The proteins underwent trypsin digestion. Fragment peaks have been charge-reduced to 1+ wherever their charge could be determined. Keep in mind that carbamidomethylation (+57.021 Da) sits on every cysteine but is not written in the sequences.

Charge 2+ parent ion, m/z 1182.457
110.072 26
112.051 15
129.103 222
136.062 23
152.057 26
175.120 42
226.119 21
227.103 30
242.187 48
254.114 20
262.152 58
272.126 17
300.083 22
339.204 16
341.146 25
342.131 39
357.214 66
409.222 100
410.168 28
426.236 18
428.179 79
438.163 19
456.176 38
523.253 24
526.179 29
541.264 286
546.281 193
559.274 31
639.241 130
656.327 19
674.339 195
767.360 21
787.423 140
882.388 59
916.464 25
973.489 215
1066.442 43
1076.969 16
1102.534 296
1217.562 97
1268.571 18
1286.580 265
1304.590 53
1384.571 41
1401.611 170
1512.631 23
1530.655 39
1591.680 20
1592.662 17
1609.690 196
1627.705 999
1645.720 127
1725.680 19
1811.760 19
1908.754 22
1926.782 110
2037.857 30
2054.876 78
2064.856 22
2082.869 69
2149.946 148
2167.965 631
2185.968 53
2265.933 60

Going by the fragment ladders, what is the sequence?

For the precursor at m/z 1182.457 in charge state 2+, the neutral mass is 2362.899 Da.

y ladder (C-terminus first), start = water + proton (19.018):
y1 175.120: +156.102 = R
y2 262.152: +87.032 = S
y3 409.222: +147.070 = F
y4 546.281: +137.059 = H
y5 674.339: +128.058 = Q
y6 787.423: +113.084 = L/I
y7 916.464: +129.041 = E
y8 973.489: +57.025 = G
y9 1102.534: +129.045 = E
y10 1217.562: +115.028 = D
y11 1384.571: +167.009 = S(+79.97)
y ion 1725.680: +341.109 = a stretch of undetermined residues
Whole peptide (MH+) minus the last y ion: 638.23 = a stretch of undetermined residues

b ladder, starting at 1.007 for a proton, read from the N-terminus:
b2 242.187: +241.180 = possibly K + L/I (order not shown)
b3 357.214: +115.027 = D
b ion 639.241: +282.027 = a stretch of undetermined residues

What the steps support is [241.180 Da]D[282.027 Da][341.109 Da]S(ph)DEGELQHFSR; they leave the rest open. L = Leu or Ile.

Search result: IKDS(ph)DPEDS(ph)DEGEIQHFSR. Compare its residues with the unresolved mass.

- IK: calculated 241.179, observed 241.180
- S(ph)D: calculated 282.025, observed 282.027
- PED: calculated 341.122, observed 341.109
Its calculated mass is 2362.899 Da, and the precursor gives 2362.899.

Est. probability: 0.99
Assignments: y14-H3PO4+ 1627.705, y9+ 1102.534, b5-H3PO4+ 541.264, y11-H3PO4+ 1286.580, y8+ 973.489, y5+ 674.339, y4+ 546.281, y12-H3PO4+ 1401.611, y6+ 787.423, b5+ 639.241, y3+ 409.222, y10+ 1217.562, b3+ 357.214, b8-H3PO4+ 882.388, y2+ 262.152, b2+ 242.187, y1+ 175.120, y11+ 1384.571, int DPE 342.131, y13-H3PO4+ 1530.655, int PE 227.103, immonium H 110.072, y7+ 916.464, b7-H3PO4+ 767.360, y14+ 1725.680, y5-H2O+ 656.327, b4-H3PO4+ 426.236, b3-H2O+ 339.204